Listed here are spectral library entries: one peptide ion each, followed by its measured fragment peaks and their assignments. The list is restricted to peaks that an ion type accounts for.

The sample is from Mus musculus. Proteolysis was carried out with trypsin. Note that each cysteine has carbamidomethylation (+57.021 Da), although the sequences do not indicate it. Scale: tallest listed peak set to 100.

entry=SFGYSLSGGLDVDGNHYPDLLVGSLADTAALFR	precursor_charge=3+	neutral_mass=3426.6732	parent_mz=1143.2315
M/Z,rel_int %,Annotation
110.072,11,Imm-H
120.081,38,Imm-F
136.076,100,Imm-Y
175.119,19,y1+
201.122,8,internal-SL
207.113,64,a2+
228.134,9,internal-GGL
233.128,12,internal-YP-CO
235.108,48,b2+
251.102,9,internal-YS
261.122,14,internal-YP
290.112,10,internal-GYS-H2O
292.129,65,b3+
308.125,14,internal-GYS
326.168,10,internal-PDL
427.196,27,a4+
455.192,10,b4+
472.196,9,internal-GNHY
489.279,8,y9++
524.209,12,b5-H2O+
637.302,11,b6-H2O+
655.307,8,b6+
678.395,52,y6+
793.419,29,y7+
864.457,38,y8+
977.540,16,y9+
1064.575,20,y10+
1065.573,25,y10+ 13C
1121.595,87,y11+
1220.661,39,y12+
1333.743,27,y13+
1343.675,9,y26++
1387.187,16,y27++
1443.727,8,y28++
1444.228,16,y28++ 13C
1658.906,53,y16+
1659.912,68,y16+ 13C
Reliability: near certain

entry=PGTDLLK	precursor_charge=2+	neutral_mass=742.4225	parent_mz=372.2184
M/Z,rel_int %,Annotation
101.107,2,Imm-K
127.087,13,a2+
129.102,63,y1-H2O+
130.086,56,y1-NH3+
147.113,74,y1+
155.081,20,b2+
199.180,9,internal-LL-CO
217.082,2,internal-TD
227.174,5,internal-LL
228.134,4,a3+
229.118,4,internal-DL
238.118,4,b3-H2O+
242.186,3,y2-H2O+
256.092,7,internal-GTD-H2O
256.128,12,b3+
260.196,26,y2+
274.103,15,internal-GTD
330.167,9,internal-TDL
353.145,22,b4-H2O+
363.212,12,prec-H2O++
387.187,20,internal-GTDL
456.245,22,a5+
466.229,12,b5-H2O+
484.239,28,b5+
488.308,5,y4+
569.330,9,a6+
579.311,3,b6-H2O+
589.355,16,y5+
597.328,3,b6+
628.367,8,y6-H2O+
646.376,100,y6+
Reliability: very likely

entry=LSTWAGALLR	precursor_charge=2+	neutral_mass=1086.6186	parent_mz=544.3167
M/Z,rel_int %,Annotation
158.092,4,y1-NH3+
159.091,40,Imm-W
173.128,14,a2+
175.119,33,y1+
183.112,8,b2-H2O+
201.124,14,b2+
271.175,6,y2-NH3+
284.159,13,b3-H2O+
288.203,7,y2+
385.221,7,y7-NH3++
393.732,4,y7++
401.286,8,y3+
435.253,5,y8-H2O++
472.321,6,y4+
529.345,68,y5+
600.381,100,y6+
786.461,53,y7+
887.512,28,y8+
956.522,5,y9-H2O+
974.541,21,y9+
Reliability: near certain

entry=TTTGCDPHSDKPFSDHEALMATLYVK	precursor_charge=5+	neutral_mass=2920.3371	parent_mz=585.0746
M/Z,rel_int %,Annotation
102.055,17,Imm-E
104.053,21,Imm-M
110.072,39,Imm-H
120.081,33,Imm-F
129.102,49,y1-H2O+
130.086,100,y1-NH3+
133.043,15,Imm-C(cam)
136.076,62,Imm-Y
147.113,37,y1+
175.107,73,a2+
185.092,23,b2-H2O+
203.103,43,b2+
246.181,23,y2+
312.190,15,y5++
409.245,24,y3+
434.133,24,internal-TGCD
522.328,15,y4+
623.379,35,y5+
694.414,56,y6+
762.716,21,y20+++
825.454,43,y7+
861.422,15,y15++
873.405,13,y23+++
938.541,18,y8+
947.902,9,b17-H2O++
1009.568,14,y9+
1048.937,8,b19++
Reliability: near certain

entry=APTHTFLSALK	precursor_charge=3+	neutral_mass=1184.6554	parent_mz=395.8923
M/Z,rel_int %,Annotation
110.072,70,Imm-H
120.081,74,Imm-F
129.102,96,y1-H2O+
130.086,68,y1-NH3+
141.102,59,a2+
147.113,100,y1+
169.097,27,b2+
242.185,9,y2-H2O+
254.149,12,internal-LSA-H2O
260.197,40,y2+
272.159,10,internal-LSA
318.157,12,internal-PTH-H2O
331.234,19,y3+
336.169,11,internal-PTH
340.163,7,internal-THT
372.214,17,y10+++
418.266,73,y4+
437.213,15,internal-PTHT
449.760,31,y8-H2O++
458.766,30,y8++
500.284,25,y9-H2O++
531.350,44,y5+
548.811,10,y10-H2O++
584.282,14,internal-PTHTF
637.310,6,b6-H2O+
678.418,27,y6+
761.457,6,y7-H2O+
779.466,44,y7+
837.422,15,b8-H2O+
855.438,11,b8+
Reliability: near certain

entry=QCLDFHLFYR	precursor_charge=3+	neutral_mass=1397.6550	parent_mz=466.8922
M/Z,rel_int %,Annotation
101.071,7,a1+
110.072,94,Imm-H
112.087,4,Imm-R-NH3
120.081,50,Imm-F
133.043,5,Imm-C(cam)
136.076,8,Imm-Y
158.091,4,y1-NH3+
175.119,26,y1+
201.124,5,internal-LD-CO
223.154,7,internal-HL-CO
229.118,5,internal-LD
251.150,7,internal-HL
257.139,12,internal-FH-CO
271.085,10,b2-H2O+
272.069,30,b2-NH3+
285.135,39,internal-FH
321.157,10,y2-NH3+
338.182,13,y2+
368.200,60,y5++
384.168,6,b3-H2O+
385.153,2,b3-NH3+
389.147,5,internal-CLD
392.165,10,b6-H2O++
398.217,10,internal-FHL
400.161,9,internal-DFH
441.734,22,y6++
448.710,3,b7-H2O++
460.885,9,prec-H2O+++
485.250,68,y3+
490.241,2,y7-H2O++
490.733,2,y7-NH3++
499.193,23,b4-H2O+
499.252,18,y7++
555.786,15,y8++
598.334,100,y4+
646.263,20,b5-H2O+
735.394,26,y5+
882.458,8,y6+
997.493,11,y7+
Reliability: near certain